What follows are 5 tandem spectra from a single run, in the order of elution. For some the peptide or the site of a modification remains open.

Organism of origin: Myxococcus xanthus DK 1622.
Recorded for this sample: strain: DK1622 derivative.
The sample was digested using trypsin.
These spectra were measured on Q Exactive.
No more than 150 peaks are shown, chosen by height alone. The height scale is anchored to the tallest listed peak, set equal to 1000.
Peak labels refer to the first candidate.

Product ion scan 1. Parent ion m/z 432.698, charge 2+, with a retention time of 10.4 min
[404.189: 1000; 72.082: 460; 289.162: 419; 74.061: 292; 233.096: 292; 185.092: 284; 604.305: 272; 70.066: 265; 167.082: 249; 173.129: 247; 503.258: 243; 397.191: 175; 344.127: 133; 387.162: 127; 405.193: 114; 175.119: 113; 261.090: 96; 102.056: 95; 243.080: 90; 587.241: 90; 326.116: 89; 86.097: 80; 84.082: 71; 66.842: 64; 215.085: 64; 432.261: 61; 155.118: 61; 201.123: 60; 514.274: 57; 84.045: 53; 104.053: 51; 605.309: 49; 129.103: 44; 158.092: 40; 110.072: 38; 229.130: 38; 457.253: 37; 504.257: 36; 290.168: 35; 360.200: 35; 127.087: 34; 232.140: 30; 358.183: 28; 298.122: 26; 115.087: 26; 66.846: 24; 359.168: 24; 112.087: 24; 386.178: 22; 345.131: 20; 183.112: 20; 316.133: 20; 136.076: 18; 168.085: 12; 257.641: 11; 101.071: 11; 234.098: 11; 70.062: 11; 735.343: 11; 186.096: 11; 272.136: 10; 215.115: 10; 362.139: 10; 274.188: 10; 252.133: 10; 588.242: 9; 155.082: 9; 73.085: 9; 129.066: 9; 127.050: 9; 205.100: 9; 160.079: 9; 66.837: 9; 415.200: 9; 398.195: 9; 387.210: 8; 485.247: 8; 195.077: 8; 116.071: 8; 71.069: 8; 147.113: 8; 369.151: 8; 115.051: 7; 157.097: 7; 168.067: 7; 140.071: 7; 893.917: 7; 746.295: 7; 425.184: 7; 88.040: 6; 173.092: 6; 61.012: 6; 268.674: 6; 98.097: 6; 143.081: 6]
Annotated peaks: none
Matches: none found

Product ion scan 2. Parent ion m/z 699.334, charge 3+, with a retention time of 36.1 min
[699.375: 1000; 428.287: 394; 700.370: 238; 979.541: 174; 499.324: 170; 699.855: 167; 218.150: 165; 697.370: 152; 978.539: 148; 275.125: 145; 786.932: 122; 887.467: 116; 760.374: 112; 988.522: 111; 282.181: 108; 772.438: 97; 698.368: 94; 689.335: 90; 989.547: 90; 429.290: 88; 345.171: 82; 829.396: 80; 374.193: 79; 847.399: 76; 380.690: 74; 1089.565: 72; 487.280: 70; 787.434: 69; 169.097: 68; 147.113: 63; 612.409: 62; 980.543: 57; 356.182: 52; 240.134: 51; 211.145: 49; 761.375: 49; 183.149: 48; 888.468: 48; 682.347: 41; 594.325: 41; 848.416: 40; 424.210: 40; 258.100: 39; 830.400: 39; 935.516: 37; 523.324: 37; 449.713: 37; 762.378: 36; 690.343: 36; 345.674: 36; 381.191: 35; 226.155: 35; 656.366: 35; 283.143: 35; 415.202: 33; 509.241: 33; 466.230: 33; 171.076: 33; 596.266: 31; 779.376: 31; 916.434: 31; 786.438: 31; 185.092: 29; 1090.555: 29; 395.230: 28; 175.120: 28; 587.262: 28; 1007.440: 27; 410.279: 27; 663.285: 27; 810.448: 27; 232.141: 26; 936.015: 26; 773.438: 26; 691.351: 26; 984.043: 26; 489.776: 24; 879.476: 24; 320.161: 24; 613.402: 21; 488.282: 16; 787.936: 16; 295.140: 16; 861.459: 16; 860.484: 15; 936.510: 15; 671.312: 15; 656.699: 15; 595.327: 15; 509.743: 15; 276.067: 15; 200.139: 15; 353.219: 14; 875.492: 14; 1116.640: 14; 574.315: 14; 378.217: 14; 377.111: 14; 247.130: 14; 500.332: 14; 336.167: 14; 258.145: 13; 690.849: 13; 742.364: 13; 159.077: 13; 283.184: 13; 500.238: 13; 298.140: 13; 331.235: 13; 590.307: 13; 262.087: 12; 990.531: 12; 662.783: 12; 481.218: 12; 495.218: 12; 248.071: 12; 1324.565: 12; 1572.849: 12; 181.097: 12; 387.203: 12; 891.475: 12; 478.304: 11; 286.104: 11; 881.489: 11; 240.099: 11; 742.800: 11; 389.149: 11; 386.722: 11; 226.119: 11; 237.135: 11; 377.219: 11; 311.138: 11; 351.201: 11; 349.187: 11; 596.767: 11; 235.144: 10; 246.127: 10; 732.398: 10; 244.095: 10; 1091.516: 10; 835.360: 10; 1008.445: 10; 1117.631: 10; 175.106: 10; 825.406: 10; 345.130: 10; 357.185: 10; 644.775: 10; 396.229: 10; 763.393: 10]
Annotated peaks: none
Matches: not identified
Several fragments fit a peptide of similar m/z: KPPTVPPAAEKPALPAEQPR, 3+, precursor 698.73. Ions: y1 175.120, b2 226.155, b5 523.324, y7 810.448, y8 881.489, y9 978.539, b11 1116.640

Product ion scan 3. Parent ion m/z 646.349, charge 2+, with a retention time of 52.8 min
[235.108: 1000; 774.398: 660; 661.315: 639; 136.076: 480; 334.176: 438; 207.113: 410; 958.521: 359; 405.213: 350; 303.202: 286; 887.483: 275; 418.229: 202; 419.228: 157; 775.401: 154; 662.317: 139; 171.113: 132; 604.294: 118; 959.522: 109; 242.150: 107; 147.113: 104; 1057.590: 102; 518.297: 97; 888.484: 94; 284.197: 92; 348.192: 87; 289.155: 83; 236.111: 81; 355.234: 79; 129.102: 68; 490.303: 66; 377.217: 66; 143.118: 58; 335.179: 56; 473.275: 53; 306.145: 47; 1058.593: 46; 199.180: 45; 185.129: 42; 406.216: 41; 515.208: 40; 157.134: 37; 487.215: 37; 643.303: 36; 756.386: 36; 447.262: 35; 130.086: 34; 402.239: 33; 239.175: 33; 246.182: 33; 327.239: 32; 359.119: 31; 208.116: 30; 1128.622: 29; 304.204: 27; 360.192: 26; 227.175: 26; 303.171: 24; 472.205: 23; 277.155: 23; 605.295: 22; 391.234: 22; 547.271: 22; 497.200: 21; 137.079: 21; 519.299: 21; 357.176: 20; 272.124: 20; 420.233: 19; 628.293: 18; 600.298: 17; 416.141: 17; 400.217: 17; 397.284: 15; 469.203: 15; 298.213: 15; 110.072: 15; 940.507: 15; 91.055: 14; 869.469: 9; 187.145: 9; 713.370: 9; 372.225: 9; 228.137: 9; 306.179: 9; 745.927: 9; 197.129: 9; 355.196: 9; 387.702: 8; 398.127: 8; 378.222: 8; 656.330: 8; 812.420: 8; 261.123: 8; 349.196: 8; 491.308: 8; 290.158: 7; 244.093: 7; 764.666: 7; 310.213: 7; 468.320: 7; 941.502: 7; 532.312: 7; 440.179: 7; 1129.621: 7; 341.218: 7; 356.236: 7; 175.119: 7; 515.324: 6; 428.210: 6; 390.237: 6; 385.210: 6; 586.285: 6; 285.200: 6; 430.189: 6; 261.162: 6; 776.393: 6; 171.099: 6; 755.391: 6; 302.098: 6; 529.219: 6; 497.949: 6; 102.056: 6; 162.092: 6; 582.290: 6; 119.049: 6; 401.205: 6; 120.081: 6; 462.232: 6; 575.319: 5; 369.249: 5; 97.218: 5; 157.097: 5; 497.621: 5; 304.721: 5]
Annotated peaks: none
Matches: no reliable match

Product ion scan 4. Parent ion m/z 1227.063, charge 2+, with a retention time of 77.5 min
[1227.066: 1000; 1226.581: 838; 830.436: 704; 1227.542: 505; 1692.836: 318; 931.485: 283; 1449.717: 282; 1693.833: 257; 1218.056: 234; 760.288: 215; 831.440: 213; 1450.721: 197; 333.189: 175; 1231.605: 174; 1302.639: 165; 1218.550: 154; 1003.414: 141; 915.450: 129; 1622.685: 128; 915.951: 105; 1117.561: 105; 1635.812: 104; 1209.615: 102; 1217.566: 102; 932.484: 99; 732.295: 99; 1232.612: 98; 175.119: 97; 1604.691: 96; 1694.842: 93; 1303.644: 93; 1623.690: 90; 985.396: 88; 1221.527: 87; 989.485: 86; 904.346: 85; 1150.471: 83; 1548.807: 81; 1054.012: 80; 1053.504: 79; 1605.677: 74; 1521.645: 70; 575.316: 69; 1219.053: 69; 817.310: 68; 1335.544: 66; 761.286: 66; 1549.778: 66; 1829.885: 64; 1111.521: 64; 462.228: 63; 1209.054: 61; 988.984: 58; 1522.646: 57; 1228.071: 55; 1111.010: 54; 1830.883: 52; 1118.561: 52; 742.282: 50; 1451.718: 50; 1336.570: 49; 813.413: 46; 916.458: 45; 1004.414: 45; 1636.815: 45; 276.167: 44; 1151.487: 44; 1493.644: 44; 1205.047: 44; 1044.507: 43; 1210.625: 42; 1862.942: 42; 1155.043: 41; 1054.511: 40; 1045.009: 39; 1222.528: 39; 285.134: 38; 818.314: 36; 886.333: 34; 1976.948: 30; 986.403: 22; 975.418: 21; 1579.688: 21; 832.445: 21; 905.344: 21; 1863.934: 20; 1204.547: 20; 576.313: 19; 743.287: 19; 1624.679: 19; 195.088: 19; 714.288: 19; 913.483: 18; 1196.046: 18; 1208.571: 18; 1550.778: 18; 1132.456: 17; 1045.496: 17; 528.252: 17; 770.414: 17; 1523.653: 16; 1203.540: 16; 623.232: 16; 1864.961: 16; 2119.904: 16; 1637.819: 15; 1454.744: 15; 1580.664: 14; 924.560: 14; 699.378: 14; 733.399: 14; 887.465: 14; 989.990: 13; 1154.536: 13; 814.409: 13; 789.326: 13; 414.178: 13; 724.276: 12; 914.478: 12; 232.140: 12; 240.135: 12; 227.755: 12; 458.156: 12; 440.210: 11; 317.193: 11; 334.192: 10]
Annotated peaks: none
Matches: unidentified

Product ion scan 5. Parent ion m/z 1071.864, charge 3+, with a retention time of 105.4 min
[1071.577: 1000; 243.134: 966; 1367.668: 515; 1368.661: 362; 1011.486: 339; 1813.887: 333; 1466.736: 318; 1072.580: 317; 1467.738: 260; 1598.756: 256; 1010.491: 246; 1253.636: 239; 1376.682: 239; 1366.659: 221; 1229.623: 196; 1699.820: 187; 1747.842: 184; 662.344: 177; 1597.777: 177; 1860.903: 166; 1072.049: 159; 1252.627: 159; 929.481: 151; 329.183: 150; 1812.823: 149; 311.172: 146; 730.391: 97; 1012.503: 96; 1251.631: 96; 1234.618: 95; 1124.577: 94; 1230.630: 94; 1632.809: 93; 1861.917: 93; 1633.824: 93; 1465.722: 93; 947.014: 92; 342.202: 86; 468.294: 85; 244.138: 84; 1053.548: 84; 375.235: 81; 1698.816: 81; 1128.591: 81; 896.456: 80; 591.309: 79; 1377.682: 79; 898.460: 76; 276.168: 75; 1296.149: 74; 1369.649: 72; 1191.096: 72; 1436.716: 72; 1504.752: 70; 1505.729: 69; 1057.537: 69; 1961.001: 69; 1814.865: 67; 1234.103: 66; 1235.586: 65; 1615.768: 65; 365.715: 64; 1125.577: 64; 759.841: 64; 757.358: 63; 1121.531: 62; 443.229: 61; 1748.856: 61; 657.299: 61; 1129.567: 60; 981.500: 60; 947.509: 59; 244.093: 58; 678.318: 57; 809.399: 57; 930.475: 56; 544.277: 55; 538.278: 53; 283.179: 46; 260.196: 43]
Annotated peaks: none
Matches: not identified
Several fragments fit a peptide of similar m/z: LEVSTSESFSSVVLDQQFTAQAQFDHALK, 3+, precursor 1071.53. Ions: b2 243.134, y2 260.196, b3 342.202, y4 468.294, y6 730.391, y8 929.481, y9 1057.537, y11 1229.623, y13 1504.752, y14 1632.809, y15 1747.842